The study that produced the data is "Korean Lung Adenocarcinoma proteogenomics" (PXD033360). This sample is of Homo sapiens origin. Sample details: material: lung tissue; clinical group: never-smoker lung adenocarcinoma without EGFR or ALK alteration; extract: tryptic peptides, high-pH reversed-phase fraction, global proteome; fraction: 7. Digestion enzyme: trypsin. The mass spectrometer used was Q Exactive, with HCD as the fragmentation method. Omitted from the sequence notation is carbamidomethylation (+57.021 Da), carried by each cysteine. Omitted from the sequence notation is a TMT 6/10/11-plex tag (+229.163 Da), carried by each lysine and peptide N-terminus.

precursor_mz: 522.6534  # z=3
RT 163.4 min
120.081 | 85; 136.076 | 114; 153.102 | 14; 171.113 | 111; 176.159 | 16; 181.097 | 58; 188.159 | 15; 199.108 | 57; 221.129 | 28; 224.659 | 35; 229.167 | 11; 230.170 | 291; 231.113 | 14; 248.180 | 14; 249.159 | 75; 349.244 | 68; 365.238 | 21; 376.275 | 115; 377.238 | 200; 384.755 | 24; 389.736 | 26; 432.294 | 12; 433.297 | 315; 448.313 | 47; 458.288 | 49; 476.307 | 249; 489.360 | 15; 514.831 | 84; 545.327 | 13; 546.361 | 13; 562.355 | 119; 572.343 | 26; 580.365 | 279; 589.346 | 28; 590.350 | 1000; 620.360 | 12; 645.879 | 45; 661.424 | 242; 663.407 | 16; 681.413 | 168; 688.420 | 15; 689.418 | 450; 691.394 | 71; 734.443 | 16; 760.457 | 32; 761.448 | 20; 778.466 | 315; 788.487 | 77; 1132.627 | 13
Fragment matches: y1 376.275; y2 433.297; y3 580.365; y4 681.413; y5 778.466; y5²⁺ 389.736; b1 377.238; b2 476.307; b3 590.350; b4 689.418; b5 788.487; y4-H2O 663.407; y5-H2O 760.457; b3-H2O 572.343; a1 349.244; a2 448.313; a3 562.355; a4 661.424; internal PT-CO 171.113; internal PT-H2O 181.097; internal PT 199.108; imm(F) 120.081; cleaved tag 230.170
Ranked matches:
1. FVNVVPTFGK (99%)
Mods: only the fixed ones; Molecular formula: C70[13C]8H122N14[15N]2O17; Calculated mass: 1564.9383 Da; Precursor error: +0.0 ppm; Share of listed intensity explained: 85%; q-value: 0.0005; Source protein: Ubiquitin-like FUBI-ribosomal protein eS30 fusion protein (FAU, P62861); Protein's organism: Homo sapiens; Residues the ladder does not order: none